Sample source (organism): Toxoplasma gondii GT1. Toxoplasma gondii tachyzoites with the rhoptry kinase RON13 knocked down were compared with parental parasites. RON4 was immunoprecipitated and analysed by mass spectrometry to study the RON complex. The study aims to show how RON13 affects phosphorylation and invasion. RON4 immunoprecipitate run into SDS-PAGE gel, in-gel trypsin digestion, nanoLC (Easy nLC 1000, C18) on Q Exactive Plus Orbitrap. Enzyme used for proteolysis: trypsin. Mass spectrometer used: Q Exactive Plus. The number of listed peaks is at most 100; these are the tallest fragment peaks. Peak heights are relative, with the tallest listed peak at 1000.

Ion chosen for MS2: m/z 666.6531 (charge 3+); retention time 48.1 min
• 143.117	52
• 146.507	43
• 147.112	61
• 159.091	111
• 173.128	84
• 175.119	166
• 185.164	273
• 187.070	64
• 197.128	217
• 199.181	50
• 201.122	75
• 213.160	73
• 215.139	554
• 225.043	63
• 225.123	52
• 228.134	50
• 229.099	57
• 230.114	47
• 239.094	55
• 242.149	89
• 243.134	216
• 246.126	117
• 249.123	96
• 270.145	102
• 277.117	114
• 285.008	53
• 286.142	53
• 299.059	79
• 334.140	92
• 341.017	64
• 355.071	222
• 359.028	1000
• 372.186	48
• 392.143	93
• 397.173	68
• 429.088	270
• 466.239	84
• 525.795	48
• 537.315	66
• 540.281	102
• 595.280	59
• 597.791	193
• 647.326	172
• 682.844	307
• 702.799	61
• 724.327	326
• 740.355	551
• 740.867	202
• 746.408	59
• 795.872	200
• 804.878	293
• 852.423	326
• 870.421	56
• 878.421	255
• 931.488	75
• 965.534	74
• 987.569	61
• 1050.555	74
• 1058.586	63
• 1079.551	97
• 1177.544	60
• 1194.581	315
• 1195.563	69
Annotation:
ion	m/z
y1	175.119
y3	466.239
y4	595.280
y5	724.327
y6	852.423
y8	1079.551
y8^2	540.281
y9	1194.581
y9^2	597.791
y10^2	647.326
y11^2	682.844
y12^2	740.355
y13^2	804.878
y14^2	878.421
b2	243.134
y9-17	1177.544
y13-18^2	795.872
b2-18	225.123
b3-18	372.186
a2	215.139
DA internal	187.070
NL internal	228.134
FE-28 internal	249.123
FE internal	277.117
DAV internal	286.142
FED internal	392.143
Top hit: ELFEDAVDNLKEEYQR
Certainty: 0.99
Chemical formula: C87H132N22O32; Precursor mass error: -0.2 ppm; Matched intensity: 53%; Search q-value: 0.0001; Source protein: WW domain protein (TGGT1_306220, S7UIC6); Residues: 442-457; Observed mass: 1996.937 Da; Order not shown by the fragments: E1-L2, N9-L10, Y14-Q15